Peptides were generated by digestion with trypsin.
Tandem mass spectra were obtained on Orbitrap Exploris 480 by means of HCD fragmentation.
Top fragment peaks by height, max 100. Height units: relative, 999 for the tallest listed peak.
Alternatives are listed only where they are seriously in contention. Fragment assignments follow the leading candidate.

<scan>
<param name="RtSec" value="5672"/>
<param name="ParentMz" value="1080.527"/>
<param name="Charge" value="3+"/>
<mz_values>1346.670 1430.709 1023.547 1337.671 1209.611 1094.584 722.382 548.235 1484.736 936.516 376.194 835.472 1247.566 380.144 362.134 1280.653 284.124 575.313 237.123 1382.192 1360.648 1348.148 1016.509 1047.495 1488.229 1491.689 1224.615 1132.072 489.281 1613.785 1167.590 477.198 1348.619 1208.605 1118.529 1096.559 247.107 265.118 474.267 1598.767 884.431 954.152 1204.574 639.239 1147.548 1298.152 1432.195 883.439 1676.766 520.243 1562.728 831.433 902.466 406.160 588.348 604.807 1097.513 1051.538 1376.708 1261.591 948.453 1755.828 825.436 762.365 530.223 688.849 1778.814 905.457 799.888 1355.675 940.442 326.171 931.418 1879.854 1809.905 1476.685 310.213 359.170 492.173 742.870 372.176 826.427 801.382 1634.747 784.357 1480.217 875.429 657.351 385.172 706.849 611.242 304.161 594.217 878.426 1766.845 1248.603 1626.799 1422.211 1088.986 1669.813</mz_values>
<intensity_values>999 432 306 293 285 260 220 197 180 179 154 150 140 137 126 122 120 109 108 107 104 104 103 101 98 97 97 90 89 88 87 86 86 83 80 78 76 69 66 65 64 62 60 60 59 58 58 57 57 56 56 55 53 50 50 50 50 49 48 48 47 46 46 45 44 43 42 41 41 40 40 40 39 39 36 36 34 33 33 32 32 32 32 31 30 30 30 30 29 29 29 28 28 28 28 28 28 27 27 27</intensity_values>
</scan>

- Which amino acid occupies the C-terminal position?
  R, arginine.

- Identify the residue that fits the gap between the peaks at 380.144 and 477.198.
  The two peaks differ by 97.054; this matches proline (P), residue mass 97.053.

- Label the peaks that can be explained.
  237.12 [a2+] | 247.11 [b2-H2O+] | 265.12 [b2+] | 284.12 [internal DPA] | 304.16 [y2+] | 326.17 [internal EPV] | 359.17 [internal PFN] | 362.13 [b3-H2O+] | 380.14 [b3+] | 385.17 [internal TDPA] | 474.27 [y4+] | 477.20 [b4+] | 520.24 [a5+] | 530.22 [b5-H2O+] | 548.24 [b5+] | 575.31 [y5+] | 657.35 [internal PFNAAR] | 722.38 [y6+] | 742.87 [y14++] | 835.47 [y7+] | 878.43 [b16++] | 905.46 [y17++] | 936.52 [y8+] | 954.15 [y27+++] | 1023.55 [y9+] | 1094.58 [y10+] | 1096.56 [y20++] | 1132.07 [y21++] | 1167.59 [y22++] | 1204.57 [b11+] | 1209.61 [y11+] | 1224.62 [y23++] | 1280.65 [y12+] | 1298.15 [y24++] | 1337.67 [y13+] | 1346.67 [y25++] | 1382.19 [y26++] | 1422.21 [y27-NH3++] | 1430.71 [y27++] | 1484.74 [y14+] | 1488.23 [y28++] | 1613.79 [y15+] | 1626.80 [b15+] | 1755.83 [b16+] | 1809.91 [y17+]

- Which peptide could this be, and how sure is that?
  YTDPAPFNAARPEPVEFGADASTLFTGIER
ID confidence: 99%
Another precursor seems to contribute: FDDNFPLVVWQTGSGTQSNMNANEVISNR (3+), giving 376.19 [y3+] | 489.28 [y4+] | 492.17 [b4+] | 588.35 [y5+] | 639.24 [b5+] | 831.43 [y7+] | 902.47 [y8+] | 1016.51 [y9+] | 1147.55 [y10+] | 1261.59 [y11+] | 1348.62 [y12+] | 1476.69 [y13+] | 1634.75 [y15+] | 1778.81 [y17+] | 1879.85 [y18+]